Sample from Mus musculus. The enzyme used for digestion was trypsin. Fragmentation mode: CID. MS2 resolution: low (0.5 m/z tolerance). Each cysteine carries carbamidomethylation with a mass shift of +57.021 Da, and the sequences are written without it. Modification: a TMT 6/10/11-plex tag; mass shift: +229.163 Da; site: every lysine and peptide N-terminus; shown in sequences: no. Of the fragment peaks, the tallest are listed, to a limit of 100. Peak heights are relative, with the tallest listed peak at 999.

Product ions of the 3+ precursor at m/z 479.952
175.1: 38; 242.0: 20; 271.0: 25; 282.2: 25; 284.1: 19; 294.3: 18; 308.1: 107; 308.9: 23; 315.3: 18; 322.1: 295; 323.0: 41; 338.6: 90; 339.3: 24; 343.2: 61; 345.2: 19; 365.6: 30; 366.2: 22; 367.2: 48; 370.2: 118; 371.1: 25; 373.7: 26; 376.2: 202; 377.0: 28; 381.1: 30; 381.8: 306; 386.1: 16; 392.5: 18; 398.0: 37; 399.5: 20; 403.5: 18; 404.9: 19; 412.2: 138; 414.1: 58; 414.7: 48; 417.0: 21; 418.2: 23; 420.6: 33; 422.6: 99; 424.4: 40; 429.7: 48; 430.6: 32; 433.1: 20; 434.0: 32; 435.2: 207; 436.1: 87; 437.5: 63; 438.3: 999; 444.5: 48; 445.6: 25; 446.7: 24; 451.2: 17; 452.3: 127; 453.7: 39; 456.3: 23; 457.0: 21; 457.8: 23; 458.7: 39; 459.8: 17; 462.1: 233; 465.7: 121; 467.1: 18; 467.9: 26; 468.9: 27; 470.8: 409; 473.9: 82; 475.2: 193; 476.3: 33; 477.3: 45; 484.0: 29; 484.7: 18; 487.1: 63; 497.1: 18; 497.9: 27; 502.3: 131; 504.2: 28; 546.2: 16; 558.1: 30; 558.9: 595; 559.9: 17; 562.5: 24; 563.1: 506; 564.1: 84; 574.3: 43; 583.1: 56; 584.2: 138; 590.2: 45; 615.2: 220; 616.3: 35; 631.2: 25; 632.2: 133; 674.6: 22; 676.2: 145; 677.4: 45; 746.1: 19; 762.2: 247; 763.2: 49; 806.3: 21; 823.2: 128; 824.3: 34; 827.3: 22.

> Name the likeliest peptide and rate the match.
VSAQFLQLFR [0.99]

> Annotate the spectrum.
m/z 322.1: y2
m/z 435.2: y3
m/z 563.1: y4
m/z 676.2: y5
m/z 338.6: y5++
m/z 823.2: y6
m/z 412.2: y6++
m/z 487.1: b3
m/z 615.2: b4
m/z 308.1: b4++
m/z 762.2: b5
m/z 381.8: b5++
m/z 438.3: b6++
m/z 502.3: b7++
m/z 558.9: b8++
m/z 632.2: b9++
m/z 398.0: b2-H2O
m/z 473.9: p-H2O+++
m/z 564.1: y4 M+1
m/z 616.3: b4 M+1
m/z 677.4: y5 M+1
m/z 763.2: b5 M+1
m/z 824.3: y6 M+1